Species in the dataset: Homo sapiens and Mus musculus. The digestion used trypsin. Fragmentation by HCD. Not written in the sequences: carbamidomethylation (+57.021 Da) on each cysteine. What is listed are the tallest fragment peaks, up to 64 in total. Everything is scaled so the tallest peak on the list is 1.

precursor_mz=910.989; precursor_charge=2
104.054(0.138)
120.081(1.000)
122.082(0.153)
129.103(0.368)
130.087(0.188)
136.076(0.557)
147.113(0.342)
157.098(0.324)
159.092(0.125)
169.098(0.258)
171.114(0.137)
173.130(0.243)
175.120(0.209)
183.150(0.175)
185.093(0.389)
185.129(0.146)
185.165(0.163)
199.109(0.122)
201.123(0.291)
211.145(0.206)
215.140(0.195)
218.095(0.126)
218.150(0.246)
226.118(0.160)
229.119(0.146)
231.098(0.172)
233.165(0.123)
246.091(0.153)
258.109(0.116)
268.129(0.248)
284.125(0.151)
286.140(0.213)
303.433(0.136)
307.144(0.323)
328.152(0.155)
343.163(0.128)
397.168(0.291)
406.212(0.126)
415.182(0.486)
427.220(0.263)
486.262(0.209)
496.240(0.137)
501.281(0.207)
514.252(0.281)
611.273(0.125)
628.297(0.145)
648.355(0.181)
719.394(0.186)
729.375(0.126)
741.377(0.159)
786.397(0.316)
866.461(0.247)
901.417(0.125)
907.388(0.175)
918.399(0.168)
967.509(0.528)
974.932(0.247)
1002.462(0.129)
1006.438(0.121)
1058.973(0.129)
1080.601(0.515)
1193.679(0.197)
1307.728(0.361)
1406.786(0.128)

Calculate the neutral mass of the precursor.
Evaluating 2 × (m/z − 1.00728) gives 1819.963 Da.

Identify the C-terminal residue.
That is lysine (K).

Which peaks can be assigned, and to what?
- 147.113: y1 +K
- 218.150: y2 +A
- 648.355: y6
- 719.394: y7 +A
- 866.461: y8 +F
- 967.509: y9 +T
- 1080.601: y10 +L
- 1193.679: y11 +L
- 1307.728: y12 +N
- 1406.786: y13 +V
- 185.093: b2 +SP
- 286.140: b3 +T
- 415.182: b4 +E
- 514.252: b5 +V
- 628.297: b6 +N
- 741.377: b7 +L
- 129.103: y1-H2O
- 130.087: y1-NH3
- 201.123: y2-NH3
- 268.129: b3-H2O
- 397.168: b4-H2O
- 496.240: b5-H2O
- 611.273: b6-NH3
- 157.098: a2
- 171.114: internal-PT-CO
- 199.109: internal-PT
- 215.140: internal-LT
- 229.119: internal-EV
- 231.098: internal-TE
- 328.152: internal-PTE
- 343.163: internal-EVN
- 427.220: internal-PTEV
- 120.081: Imm-F

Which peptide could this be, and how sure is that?
SPTEVNLLTFASTLEAK
Reliability: confident, 99%
Next best: none

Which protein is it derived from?
Prominin-1 (Prom1, O54990, Mus musculus), residues 643 to 659.

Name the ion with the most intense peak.
Identity of m/z 120.081: Imm-F - the immonium ion of phenylalanine.